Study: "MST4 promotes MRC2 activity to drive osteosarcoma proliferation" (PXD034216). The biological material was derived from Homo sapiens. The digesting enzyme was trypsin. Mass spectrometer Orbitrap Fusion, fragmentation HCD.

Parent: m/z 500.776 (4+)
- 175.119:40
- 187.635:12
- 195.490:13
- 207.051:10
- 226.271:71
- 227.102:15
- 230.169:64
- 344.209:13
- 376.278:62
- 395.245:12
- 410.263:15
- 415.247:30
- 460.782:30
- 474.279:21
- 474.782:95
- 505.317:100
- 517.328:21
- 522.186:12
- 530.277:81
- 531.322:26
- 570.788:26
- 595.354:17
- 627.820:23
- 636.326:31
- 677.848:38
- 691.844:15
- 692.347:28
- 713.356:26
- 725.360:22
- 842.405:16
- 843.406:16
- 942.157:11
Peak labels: y1 = 376.28, y2 = 505.32, b1 = 344.21, b2 = 415.25, b3 = 530.28, b8++ = 570.79, b9++ = 627.82, b10++ = 691.84, PERVEN internal = 725.36, intact tag = 230.17
Candidate peptides: {"(+229.16)-NADPERVENQIEK(+229.16)": "99%"}
Mods: a TMT 6/10/11-plex tag on the N-terminus and a TMT 6/10/11-plex tag on K13
Chemical formula: C79[13C]8H144N22[15N]2O29
Matched intensity: 43%
Backbone bonds with an ion: 8 of 12
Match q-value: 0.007
Protein's organism: Homo sapiens
Order not fixed by the main ion series: P4-E8